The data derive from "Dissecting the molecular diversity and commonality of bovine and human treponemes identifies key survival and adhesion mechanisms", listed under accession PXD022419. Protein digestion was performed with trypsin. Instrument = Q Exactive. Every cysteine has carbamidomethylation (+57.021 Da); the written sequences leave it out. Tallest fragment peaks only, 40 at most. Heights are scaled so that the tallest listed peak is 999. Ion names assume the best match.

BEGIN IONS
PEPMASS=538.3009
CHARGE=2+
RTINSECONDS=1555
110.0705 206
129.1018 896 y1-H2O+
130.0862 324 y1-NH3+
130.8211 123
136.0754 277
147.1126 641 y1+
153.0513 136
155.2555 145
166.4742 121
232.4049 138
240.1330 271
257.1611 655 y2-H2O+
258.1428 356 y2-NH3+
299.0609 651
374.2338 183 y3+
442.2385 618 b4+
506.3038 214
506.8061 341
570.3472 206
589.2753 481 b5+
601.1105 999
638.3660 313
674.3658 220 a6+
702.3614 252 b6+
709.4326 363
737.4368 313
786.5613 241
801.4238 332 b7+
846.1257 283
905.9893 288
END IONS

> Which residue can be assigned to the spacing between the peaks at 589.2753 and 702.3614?
Gap: 113.0861 | Match: leucine or isoleucine (L/I) | Residue mass: 113.0841

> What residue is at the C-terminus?
K = lysine.

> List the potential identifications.
RAVDM(ox)LVQK - 0.99